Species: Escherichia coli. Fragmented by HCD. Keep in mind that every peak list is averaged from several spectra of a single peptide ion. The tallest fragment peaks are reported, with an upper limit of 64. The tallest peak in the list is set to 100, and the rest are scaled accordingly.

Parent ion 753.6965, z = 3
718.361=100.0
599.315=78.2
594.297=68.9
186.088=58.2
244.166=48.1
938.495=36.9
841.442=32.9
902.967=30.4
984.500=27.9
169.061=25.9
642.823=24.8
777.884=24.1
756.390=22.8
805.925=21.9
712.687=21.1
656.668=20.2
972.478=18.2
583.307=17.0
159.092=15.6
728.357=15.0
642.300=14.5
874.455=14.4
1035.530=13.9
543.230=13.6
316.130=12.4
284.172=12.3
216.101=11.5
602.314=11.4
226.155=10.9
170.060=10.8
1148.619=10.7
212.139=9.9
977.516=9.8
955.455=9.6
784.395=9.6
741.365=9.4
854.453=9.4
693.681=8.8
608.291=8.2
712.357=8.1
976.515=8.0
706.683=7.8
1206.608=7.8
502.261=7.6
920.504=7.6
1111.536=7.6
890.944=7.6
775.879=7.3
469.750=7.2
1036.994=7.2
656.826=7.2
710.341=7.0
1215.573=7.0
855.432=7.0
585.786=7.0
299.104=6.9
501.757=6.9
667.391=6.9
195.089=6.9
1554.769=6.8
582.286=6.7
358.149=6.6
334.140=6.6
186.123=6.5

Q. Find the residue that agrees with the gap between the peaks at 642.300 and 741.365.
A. For a gap of 99.065, the match is valine (V), with residue mass 99.068.

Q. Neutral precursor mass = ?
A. A neutral mass of 2258.068 Da follows from (m/z − 1.00728) × 3.

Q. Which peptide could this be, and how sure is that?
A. GQYGHVVIDM(+15.99)Y(+42.01)PLEPGSNPK, almost certain

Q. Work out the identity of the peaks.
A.
169.061	b2-17
186.088	b2
226.155	y2-18
244.166	y2
358.149	YGH internal
469.750	y9^2
502.261	y5
543.230	b5
582.286	y6-17
599.315	y6
642.300	b6
710.341	y7-18
728.357	y7
741.365	b7
841.442	y8
854.453	b8
938.495	y9

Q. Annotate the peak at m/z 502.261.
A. That peak, m/z 502.261, is y5: the last 5 residues (GSNPK), charge 1+.

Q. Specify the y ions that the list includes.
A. y2, y5, y6, y7, y8 and y9.